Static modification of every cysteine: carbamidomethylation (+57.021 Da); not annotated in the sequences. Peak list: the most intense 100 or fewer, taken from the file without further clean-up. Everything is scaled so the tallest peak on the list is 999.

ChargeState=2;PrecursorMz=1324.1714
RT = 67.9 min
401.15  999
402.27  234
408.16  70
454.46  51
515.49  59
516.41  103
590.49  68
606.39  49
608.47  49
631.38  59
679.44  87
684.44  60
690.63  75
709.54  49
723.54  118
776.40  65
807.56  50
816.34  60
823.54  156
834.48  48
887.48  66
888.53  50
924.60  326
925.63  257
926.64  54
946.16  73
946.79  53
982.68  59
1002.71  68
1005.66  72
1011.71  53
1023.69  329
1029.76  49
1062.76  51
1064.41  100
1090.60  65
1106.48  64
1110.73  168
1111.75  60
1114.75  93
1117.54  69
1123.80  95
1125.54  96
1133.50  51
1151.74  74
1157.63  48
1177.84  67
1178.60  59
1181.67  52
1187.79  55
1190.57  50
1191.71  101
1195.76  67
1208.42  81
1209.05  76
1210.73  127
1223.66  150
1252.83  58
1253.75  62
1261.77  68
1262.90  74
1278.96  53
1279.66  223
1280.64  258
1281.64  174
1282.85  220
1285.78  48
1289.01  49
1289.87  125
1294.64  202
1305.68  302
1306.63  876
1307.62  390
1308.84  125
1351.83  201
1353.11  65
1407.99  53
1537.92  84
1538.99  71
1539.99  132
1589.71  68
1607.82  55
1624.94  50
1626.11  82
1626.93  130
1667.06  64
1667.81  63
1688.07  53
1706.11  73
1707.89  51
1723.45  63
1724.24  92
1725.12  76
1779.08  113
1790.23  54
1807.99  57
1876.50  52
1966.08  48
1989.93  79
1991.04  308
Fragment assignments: 823.54 y7; 924.60 y8; 1023.69 y9; 1223.66 y11; 1351.83 y12; 1537.92 y14; 1779.08 y16; 982.68 b10; 1110.73 b11; 1624.94 b16; 1724.24 b17; 1005.66 y9-H2O; 1278.96 b13-H2O; 1407.99 b14-NH3; 1706.11 b17-H2O; 1807.99 b18-NH3; 1111.75 b11 13C; 1538.99 y14 13C; 1725.12 b17 13C
First choice: VVVTATSPNLQGEQTVVTDAQGNYR, 90%
Matched intensity: 20%; Bonds covered: 8 of 24; Residues the ladder does not order: V1-N9, G12-E13, T15-V16, D19-R25

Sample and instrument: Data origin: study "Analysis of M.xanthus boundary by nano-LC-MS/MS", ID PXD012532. Species of origin: Myxococcus xanthus DK 1622. The peptides result from digestion with trypsin. MS/MS on LTQ Orbitrap Velos, fragmentation by CID. Fragment masses are of low resolution, good to about 0.5 m/z.